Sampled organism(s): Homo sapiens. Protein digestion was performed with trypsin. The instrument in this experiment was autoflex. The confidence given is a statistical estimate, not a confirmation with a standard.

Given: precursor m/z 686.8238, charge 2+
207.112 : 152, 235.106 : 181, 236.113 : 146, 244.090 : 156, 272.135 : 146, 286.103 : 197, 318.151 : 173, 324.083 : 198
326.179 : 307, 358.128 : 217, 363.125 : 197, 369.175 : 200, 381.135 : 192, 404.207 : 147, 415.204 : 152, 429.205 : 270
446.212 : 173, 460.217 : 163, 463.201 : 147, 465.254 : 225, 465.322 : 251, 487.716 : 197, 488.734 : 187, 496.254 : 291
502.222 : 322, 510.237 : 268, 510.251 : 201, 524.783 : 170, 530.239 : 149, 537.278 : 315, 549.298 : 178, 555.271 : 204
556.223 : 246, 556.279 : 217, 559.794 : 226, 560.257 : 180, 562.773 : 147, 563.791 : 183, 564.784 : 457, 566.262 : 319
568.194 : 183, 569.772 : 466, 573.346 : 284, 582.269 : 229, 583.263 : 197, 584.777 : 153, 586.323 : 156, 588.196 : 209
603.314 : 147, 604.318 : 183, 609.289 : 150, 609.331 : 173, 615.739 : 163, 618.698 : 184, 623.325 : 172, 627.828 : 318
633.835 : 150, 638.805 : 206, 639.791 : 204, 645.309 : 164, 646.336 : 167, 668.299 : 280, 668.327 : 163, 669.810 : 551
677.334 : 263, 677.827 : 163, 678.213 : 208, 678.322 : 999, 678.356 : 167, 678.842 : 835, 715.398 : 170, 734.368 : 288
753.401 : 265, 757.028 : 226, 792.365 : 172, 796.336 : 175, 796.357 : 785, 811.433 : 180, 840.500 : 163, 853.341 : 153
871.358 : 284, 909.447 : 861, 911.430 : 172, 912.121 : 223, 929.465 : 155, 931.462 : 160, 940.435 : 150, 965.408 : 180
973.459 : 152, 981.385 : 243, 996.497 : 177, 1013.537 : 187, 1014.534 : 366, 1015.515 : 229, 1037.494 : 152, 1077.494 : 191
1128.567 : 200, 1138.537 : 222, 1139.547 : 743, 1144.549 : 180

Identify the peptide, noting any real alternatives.
YATQLQNTYDR (confidence 99%)

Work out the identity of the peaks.
a2 = 207.112; b2 = 235.106; y2-H2O = 272.135; y7-H2O^2 = 446.212; y8-H2O^2 = 510.251; y9^2 = 569.772; y5 = 668.299; precursor-H2O^2 = 677.827; precursor-NH3^2 = 678.322; y6 = 796.357; y7 = 909.447; y8 = 1037.494; y9 = 1138.537

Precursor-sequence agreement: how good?
Compared with the calculated m/z (686.8282), the error amounts to -6.4 ppm.

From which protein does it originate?
Signal transducer and activator of transcription 5B (STAT5B, P51692), residues 90 to 100.